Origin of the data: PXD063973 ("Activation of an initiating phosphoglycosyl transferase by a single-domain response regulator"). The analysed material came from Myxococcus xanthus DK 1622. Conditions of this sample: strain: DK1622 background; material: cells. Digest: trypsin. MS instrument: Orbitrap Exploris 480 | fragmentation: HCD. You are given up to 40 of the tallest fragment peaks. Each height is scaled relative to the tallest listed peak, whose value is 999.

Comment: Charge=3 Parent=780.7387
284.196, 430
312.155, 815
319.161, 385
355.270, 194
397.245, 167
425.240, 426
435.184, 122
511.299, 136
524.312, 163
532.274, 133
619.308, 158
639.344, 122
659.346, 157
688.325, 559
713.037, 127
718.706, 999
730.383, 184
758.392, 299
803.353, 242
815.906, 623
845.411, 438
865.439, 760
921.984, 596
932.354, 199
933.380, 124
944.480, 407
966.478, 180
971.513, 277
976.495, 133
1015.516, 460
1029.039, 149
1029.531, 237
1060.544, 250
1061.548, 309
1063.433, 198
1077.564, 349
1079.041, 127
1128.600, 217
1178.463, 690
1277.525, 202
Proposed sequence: SVPDVLVDGNAETGKLNVNVN(+0.98)GK, high, 85%
Molecular formula: C99H166N28O37; Calculated mass: 2339.1969 Da; Intensity explained: 47%; Backbone bonds with an ion: 9 of 22; Neutral mass: 2339.194 Da
Peak annotations:
- 312.155: internal-VPD
- 319.161: y3
- 425.240: internal-PDVL
- 524.312: internal-PDVLV
- 532.274: y5
- 718.706: y21^3+
- 758.392: y15^2+
- 815.906: y16^2+
- 865.439: y17^2+
- 921.984: y18^2+
- 971.513: y19^2+
- 1029.039: y20^2+
- 1077.564: y21^2+